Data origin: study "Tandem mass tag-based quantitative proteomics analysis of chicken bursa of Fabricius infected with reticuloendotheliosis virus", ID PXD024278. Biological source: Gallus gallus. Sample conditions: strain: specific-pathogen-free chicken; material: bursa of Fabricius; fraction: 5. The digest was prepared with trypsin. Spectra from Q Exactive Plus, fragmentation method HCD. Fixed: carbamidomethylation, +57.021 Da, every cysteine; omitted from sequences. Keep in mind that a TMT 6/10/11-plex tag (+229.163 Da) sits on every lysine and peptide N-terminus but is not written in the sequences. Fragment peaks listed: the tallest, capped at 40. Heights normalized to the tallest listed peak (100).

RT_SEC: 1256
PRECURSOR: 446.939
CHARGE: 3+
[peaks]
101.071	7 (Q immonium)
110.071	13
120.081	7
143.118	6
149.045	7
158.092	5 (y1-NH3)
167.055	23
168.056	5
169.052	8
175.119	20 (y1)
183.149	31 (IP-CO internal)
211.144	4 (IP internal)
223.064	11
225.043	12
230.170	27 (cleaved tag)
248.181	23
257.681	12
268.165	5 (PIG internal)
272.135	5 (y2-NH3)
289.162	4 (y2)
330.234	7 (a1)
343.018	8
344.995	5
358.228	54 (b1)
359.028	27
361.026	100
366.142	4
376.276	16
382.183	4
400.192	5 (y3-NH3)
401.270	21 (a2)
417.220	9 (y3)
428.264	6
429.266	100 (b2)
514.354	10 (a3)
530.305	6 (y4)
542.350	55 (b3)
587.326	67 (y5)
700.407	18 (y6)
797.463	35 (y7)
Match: QAIPIGLQNR (prob. 99%)
Modifications: only the fixed ones | Molecular formula: C56[13C]4H104N17[15N]O16 | Monoisotopic mass: 1337.7982 Da | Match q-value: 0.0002 | Measured neutral mass: 1337.795 Da